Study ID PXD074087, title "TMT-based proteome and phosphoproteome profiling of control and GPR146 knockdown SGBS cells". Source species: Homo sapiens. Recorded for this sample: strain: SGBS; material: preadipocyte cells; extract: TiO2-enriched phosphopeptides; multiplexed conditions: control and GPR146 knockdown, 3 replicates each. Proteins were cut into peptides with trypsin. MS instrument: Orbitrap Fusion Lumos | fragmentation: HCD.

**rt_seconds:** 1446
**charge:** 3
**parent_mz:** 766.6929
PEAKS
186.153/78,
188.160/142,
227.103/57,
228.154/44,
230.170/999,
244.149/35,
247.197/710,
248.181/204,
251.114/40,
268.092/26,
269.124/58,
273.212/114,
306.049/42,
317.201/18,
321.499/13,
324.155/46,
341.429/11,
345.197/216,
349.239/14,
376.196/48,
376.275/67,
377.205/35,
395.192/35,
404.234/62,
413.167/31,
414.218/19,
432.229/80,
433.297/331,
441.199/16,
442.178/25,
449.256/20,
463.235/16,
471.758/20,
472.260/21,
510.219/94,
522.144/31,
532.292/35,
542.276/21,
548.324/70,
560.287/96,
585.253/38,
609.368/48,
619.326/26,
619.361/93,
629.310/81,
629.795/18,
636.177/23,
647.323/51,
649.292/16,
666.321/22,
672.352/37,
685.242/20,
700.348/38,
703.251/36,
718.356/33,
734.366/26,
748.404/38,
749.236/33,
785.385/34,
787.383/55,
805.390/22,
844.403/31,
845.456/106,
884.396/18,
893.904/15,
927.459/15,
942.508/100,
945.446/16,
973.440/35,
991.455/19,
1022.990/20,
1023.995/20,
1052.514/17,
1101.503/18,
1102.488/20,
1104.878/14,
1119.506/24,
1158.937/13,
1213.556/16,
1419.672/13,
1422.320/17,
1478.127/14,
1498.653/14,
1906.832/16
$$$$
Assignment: [+229.1629]-DSQSAS[+79.9663]GEERPPEADGK[+229.1629] - 98%
Chemical formula: C85[13C]8H151N24[15N]2O39P
Matched intensity: 55%
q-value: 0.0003
Stretches of unproven order: S6-R10
Ions assigned:
- 230.170: tag ion
- 433.297: y2
- 345.197: b1
- 845.456: y6
- 942.508: y7
- 560.287: b3
- 510.219: PPEAD internal
- 619.361: y4
- 629.310: b4-H2O
- 432.229: b2
- 548.324: y3
- 376.275: y1
- 404.234: a2
- 787.383: b6-H3PO4
- 647.323: b4
- 324.155: PPE internal
- 748.404: y5
- 700.348: b5-H2O
- 973.440: b8-H3PO4
- 532.292: a3
- 395.192: PPEA internal
- 718.356: b5
- 844.403: b7-H3PO4
- 413.167: PEAD internal
- 619.326: a4
- 542.276: b3-H2O
- 472.260: y7++ M+1
- 471.758: y7++
- 1102.488: b9-H3PO4
- 414.218: b2-H2O
- 629.795: b10-H3PO4++
- 884.396: b15-H3PO4++
- 317.201: a1